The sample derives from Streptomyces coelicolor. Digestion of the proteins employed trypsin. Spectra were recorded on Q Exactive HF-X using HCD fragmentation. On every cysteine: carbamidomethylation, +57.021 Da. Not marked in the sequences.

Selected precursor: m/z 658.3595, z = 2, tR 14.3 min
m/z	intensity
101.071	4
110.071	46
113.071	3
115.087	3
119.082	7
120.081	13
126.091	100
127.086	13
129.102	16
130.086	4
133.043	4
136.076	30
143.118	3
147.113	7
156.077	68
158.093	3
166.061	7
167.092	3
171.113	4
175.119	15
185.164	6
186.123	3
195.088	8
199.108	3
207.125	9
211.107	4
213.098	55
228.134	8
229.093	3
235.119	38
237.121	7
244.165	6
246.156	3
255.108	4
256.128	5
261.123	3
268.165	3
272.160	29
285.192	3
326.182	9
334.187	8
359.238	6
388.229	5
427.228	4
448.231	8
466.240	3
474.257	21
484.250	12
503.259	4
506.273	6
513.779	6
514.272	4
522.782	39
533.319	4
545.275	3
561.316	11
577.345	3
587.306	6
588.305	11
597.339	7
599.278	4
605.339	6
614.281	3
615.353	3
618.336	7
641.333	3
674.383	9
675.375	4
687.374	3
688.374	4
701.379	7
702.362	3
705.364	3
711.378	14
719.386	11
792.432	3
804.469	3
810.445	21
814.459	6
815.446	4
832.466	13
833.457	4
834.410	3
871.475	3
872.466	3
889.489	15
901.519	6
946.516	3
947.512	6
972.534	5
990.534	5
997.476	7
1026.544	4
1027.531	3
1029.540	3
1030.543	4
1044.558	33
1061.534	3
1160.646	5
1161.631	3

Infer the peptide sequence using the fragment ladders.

At charge 2+, a precursor m/z of 658.3595 gives a neutral mass of 1314.704 Da.

From the C-terminus, the y series, with water plus one proton (19.018) as its origin:
y1 156.077: +137.059 = H
y2 213.098: +57.021 = G
y3 326.182: +113.084 = L/I
y4 427.228: +101.046 = T
y5 484.250: +57.022 = G
y6 597.339: +113.089 = L/I
y7 711.378: +114.039 = N
y8 810.445: +99.067 = V
y9 947.512: +137.067 = H
y10 1044.558: +97.046 = P
Last y ion to MH+: 271.15 = an unresolved gap

Series: b; read from: N-terminus; start: a proton (1.007):
b(n) 272.160: +271.153 = an unresolved gap
b(n) 506.273: +234.113 = a gap consistent with A + Y, or F + S, or H + P
b(n) 605.339: +99.066 = V
b(n) 719.386: +114.047 = N
b(n) 832.466: +113.080 = L/I
b(n) 889.489: +57.023 = G
b(n) 990.534: +101.045 = T
b(n) 1160.646: +170.112 = a gap consistent with A + V, or G + L/I
From the final b ion to the full peptide (MH+, water subtracted): 137.06 = H

These singly charged ions give only part of the sequence: (271.153 Da)PHVNLGTLGH. Any L could be I.

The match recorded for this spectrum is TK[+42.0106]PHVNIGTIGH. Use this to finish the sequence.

Gap 271.153 -> TK[+42.0106] (271.153)
The peptide's calculated mass is 1314.704 Da.

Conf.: high
Interpreted peaks: [(126.09, "immonium K(ac)-NH3"), (156.08, "y1"), (213.10, "y2"), (110.07, "immonium H"), (522.78, "y10^2+"), (235.12, "PH internal"), (1044.56, "y10"), (272.16, "b2"), (474.26, "y9^2+"), (810.45, "y8"), (889.49, "b8"), (711.38, "y7"), (832.47, "b7"), (484.25, "y5"), (561.32, "PHVNI internal"), (719.39, "b6"), (207.13, "PH-CO internal"), (326.18, "y3"), (228.13, "NI internal"), (195.09, "y2-H2O"), (334.19, "PHV internal"), (448.23, "PHVN internal"), (597.34, "y6"), (701.38, "b6-H2O"), (618.34, "PHVNIG internal"), (244.17, "a2"), (947.51, "y9"), (506.27, "b4"), (605.34, "b5"), (814.46, "b7-H2O"), (513.78, "y10-H2O^2+"), (1160.65, "b11"), (990.53, "b9"), (972.53, "b9-H2O"), (427.23, "y4"), (1026.54, "y10-H2O"), (171.11, "IG internal"), (815.45, "b7-NH3"), (514.27, "y10-NH3^2+"), (792.43, "y8-H2O"), (872.47, "b8-NH3"), (268.17, "K[+42.0106]P internal"), (871.48, "b8-H2O"), (577.35, "a5"), (804.47, "a7"), (702.36, "b6-NH3"), (143.12, "immonium K(ac)"), (1027.53, "y10-NH3"), (466.24, "y5-H2O")]